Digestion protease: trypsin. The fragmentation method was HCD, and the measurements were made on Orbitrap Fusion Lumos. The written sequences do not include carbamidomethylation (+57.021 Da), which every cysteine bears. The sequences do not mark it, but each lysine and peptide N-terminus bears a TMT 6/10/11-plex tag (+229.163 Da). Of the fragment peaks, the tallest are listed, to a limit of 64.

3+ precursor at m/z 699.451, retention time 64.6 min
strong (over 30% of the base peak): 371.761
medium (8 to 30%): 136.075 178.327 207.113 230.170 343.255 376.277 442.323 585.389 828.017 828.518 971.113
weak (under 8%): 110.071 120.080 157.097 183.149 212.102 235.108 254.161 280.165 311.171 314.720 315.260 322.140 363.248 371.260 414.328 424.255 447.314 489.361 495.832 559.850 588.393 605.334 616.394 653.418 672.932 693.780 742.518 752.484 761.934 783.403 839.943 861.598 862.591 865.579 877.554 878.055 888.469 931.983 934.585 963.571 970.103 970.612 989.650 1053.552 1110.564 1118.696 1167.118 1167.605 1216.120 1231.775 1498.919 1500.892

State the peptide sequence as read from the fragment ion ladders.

A precursor at m/z 699.451 with charge 3+ means a neutral mass of 2095.331 Da.

Start at 19.018 (water plus a proton) and follow the y series from the C-terminus:
y1 376.277: +357.259 = K(+229.16)
y2 447.314: +71.037 = A
y4 861.598: +414.284 = a gap that could be G + K(+229.16)
y5 989.650: +128.052 = Q
y6 1118.696: +129.046 = E
y7 1231.775: +113.079 = L/I
Interval from the last y ion to the full peptide (MH+): 864.56 = residues not identified by this step

b ions: N-terminus first, starting mass one proton (1.007):
b1 343.255: +342.248 = L/I with the terminal +229.16
b2 442.323: +99.068 = V
b4 653.418: +211.095 = a gap that could be N + P
b5 752.484: +99.066 = V
b6 865.579: +113.095 = L/I

These steps get as far as LV<gap 211.095>VLLEQ<gap 414.284>AK, leaving the gaps open. Each L may be isoleucine.

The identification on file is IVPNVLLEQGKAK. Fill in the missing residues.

- PN: calculated 211.096, observed 211.095
- GK[TMT6plex]: calculated 414.279, observed 414.284
Its calculated mass is 2095.334 Da, and the precursor gives 2095.331.

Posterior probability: 0.99
Annotation:
m/z 230.170: whole tag
m/z 828.518: y11(2+) 13C
m/z 442.323: b2
m/z 343.255: b1
m/z 828.017: y11(2+)
m/z 376.277: y1
m/z 653.418: b4
m/z 315.260: a1
m/z 752.484: b5
m/z 311.171: internal VPN
m/z 861.598: y4
m/z 1118.696: y6
m/z 693.780: precursor-NH3(3+)
m/z 1231.775: y7
m/z 447.314: y2
m/z 672.932: y8(2+)
m/z 616.394: y7(2+)
m/z 865.579: b6
m/z 989.650: y5
m/z 877.554: y12(2+)
m/z 414.328: a2
m/z 559.850: y6(2+)
m/z 424.255: internal PNVL